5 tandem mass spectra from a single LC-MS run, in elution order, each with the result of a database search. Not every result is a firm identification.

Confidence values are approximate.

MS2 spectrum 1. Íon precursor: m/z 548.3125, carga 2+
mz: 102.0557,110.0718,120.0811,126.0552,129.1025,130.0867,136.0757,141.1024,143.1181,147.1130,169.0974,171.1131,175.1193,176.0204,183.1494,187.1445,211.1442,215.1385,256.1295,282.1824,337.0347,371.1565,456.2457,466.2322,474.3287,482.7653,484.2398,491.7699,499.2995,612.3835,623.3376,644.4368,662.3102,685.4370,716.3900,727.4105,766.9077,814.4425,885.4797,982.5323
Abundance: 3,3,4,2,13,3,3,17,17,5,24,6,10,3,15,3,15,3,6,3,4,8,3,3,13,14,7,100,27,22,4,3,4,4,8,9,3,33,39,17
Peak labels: 175.12 is y1 +R | 499.30 is y4 +PQV | 612.38 is y5 +L | 727.41 is y6 +D | 814.44 is y7 +S | 885.48 is y8 +A | 982.53 is y9 +P | 491.77 is y9^2 | 211.14 is b2 +IP | 282.18 is b3 +A | 484.24 is b5 +SD | 482.77 is y9-H2O^2 | 466.23 is b5-H2O | 183.15 is a2 | 456.25 is a5 | 141.10 is int(PA-CO) | 169.10 is int(PA) | 256.13 is int(PAS) | 371.16 is int(PASD)
Ranked matches: {"IPASDLPQVR": "99%"}
Mass error: +1.9 ppm
Source protein: Unconventional myosin-Id (MYO1D, O94832)
Protein's organism: Homo sapiens

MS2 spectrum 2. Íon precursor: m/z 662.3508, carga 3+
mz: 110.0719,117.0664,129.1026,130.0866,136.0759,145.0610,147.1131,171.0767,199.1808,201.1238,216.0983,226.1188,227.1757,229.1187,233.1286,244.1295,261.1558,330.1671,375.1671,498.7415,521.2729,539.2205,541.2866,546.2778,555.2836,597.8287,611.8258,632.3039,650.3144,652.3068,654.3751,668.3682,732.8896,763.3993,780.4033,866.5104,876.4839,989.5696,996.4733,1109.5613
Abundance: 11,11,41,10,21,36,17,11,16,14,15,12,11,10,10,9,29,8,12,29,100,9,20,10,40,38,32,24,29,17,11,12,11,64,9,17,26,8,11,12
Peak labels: 147.11 is y1 +K | 261.16 is y2 +N | 521.27 is y4 +PY | 650.31 is y5 +E | 763.40 is y6 +L | 876.48 is y7 +L | 989.57 is y8 +L | 145.06 is b2 +SG | 216.10 is b3 +A | 539.22 is b6 +GEH | 652.31 is b7 +L | 780.40 is b8 +K | 996.47 is b10 +TD | 498.74 is b10^2 | 1109.56 is b11 +L | 555.28 is b11^2 | 611.83 is b12^2 +L | 668.37 is b13^2 +L | 732.89 is b14^2 +E | 129.10 is y1-H2O | 130.09 is y1-NH3 | 244.13 is y2-NH3 | 632.30 is y5-H2O | 546.28 is b11-H2O^2 | 117.07 is a2 | 199.18 is int(LL-CO) | 201.12 is int(DL-CO) | 227.18 is int(LL) | 229.12 is int(DL) | 330.17 is int(TDL) | 375.17 is int(PYN) | 110.07 is immonium H | 136.08 is immonium Y
Ranked matches: {"SGAGEHLKTDLLLEPYNK": "99%"}
Mass error: +2.0 ppm
Source protein: Myosin-9 (MYH9, P35579)
Protein's organism: Homo sapiens

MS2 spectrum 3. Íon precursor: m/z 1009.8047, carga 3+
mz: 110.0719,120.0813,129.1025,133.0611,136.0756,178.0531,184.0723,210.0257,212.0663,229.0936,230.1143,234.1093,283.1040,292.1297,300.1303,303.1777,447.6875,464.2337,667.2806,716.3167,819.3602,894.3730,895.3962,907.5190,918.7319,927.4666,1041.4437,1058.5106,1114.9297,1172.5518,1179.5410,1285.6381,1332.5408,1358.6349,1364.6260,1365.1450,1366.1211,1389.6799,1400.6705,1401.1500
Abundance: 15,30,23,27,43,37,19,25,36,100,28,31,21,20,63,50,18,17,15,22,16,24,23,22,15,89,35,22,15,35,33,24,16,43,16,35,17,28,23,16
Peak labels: 133.06 is y1 +N | 234.11 is y2 +T | 819.36 is y7 | 1179.54 is y11 | 1389.68 is y13 +PL | 1364.63 is y25^2 | 229.09 is b2 +NN | 300.13 is b3 +A | 212.07 is b2-NH3 | 283.10 is b3-NH3 | 110.07 is immonium H | 120.08 is immonium F | 136.08 is immonium Y
Ranked matches: {"NNASTDYDLSDKSINPLGGFVHYGEVTN": "90%"}
Mass error: +1.0 ppm
Source protein: Large ribosomal subunit protein uL3 (RPL3, P39023)
Protein's organism: Homo sapiens

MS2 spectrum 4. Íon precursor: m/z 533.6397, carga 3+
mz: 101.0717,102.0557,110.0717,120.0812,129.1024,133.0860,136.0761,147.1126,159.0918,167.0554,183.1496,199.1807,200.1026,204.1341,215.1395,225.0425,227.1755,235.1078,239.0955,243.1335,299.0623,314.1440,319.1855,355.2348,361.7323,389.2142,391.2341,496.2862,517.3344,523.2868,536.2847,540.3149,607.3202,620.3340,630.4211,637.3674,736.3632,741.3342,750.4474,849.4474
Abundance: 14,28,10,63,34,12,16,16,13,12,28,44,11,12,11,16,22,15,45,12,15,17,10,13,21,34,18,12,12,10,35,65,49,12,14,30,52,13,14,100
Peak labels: 147.11 is y1 +K | 389.21 is y4 +GNA | 536.28 is y5 +F | 607.32 is y6 +A | 736.36 is y7 +E | 849.45 is y8 +L | 227.18 is b2 +LL | 355.23 is b3 +Q | 540.31 is b5 +AN | 637.37 is b6 +P | 750.45 is b7 +I | 129.10 is y1-H2O | 523.29 is b5-NH3 | 199.18 is a2 | 200.10 is int(QA) | 215.14 is int(LE-CO) | 243.13 is int(LE) | 314.14 is int(QAN) | 101.07 is immonium Q | 102.06 is immonium E | 120.08 is immonium F
Ranked matches: {"LLQANPILEAFGNAK": "70%", "IIQANPLLEAFGNAK": "15%"}
I/L variants: identical fragment masses.

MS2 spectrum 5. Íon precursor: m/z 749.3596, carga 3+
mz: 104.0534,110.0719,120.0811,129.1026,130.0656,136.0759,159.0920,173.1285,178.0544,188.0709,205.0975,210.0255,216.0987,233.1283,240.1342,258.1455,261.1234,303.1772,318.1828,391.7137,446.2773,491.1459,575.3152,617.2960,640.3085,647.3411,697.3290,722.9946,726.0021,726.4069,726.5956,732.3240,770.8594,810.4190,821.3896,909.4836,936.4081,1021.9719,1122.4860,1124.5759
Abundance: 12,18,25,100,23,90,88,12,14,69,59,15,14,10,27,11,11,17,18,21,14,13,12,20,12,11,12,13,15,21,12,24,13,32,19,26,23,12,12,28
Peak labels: 205.10 is y1 +W | 318.18 is y2 +I | 446.28 is y3 +K | 575.32 is y4 +E | 821.39 is y6 +DM | 936.41 is y7 +D | 1122.49 is y8 +W | 261.12 is b2 +YP | 640.31 is b5 +IEH | 697.33 is b6 +G | 810.42 is b7 +I | 909.48 is b8 +V | 1124.58 is b10 +TN | 770.86 is b13^2 +WDD | 233.13 is a2 | 216.10 is int(TN) | 240.13 is int(EK-H2O) | 258.15 is int(EK) | 491.15 is int(DDME) | 104.05 is immonium M | 110.07 is immonium H | 136.08 is immonium Y | 159.09 is immonium W
Ranked matches: {"YPIEHGIVTNWDDMEKIW": "99%"}
Mass error: +2.5 ppm

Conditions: Taxon: Homo sapiens. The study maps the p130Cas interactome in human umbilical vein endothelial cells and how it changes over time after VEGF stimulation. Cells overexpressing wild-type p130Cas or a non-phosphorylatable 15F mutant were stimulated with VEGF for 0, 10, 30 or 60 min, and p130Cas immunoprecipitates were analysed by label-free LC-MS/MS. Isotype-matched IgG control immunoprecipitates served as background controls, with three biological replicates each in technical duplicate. Conditions of this sample: strain: HUVEC; material: endothelial cell lysate immunoprecipitate; treatment: untreated; time: 0 min; method: nanoLC-MS/MS Q Exactive, label-free DDA. These are HCD spectra.